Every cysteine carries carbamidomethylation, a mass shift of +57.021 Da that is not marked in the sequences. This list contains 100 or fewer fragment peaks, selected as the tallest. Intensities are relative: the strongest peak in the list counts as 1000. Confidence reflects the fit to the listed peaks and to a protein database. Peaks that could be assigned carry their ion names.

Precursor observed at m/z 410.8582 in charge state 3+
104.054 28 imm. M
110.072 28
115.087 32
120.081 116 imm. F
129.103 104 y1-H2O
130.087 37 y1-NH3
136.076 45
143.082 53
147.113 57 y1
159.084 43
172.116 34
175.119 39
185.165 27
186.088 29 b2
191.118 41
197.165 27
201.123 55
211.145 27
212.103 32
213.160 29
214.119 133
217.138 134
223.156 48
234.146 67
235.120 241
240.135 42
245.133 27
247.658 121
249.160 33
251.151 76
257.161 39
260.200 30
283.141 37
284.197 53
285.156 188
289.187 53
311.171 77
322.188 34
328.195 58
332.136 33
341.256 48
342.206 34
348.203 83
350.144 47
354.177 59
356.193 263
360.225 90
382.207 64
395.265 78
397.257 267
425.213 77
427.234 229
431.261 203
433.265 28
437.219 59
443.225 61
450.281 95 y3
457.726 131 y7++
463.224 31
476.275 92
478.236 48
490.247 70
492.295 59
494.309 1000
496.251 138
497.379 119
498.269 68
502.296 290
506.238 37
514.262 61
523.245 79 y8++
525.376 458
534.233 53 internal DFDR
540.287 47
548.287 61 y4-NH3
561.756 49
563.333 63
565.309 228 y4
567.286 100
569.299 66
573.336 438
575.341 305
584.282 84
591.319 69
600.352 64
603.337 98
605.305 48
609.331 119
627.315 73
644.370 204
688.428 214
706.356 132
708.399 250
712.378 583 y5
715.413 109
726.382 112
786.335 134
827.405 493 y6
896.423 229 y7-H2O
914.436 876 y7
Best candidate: ANMSDFDRFK
Assignment confidence: very strong, 99%
Modifications: none | Monoisotopic mass: 1229.5499 Da | Precursor error: +2.3 ppm | Intensity explained: 26% | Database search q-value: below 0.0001 | Measured neutral mass: 1229.553 Da | Order not fixed by the main ion series: A1-N2, R8-F9

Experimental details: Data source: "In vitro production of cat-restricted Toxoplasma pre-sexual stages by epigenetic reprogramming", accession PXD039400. The study covers Homo sapiens and Toxoplasma gondii RH. Experimental condition: strain: RH AP2XII-1 mAID / AP2XI-2 mAID; material: infected human foreskin fibroblast cells; genotype: AP2XII-1 and AP2XI-2 conditional double knockdown (auxin-inducible degron); treatment: indole-3-acetic acid (AP2 depletion); time: 48 h; medium: DMEM with 10% fetal bovine serum. Digestion: trypsin. The mass spectrometer used for acquisition was Q Exactive HF.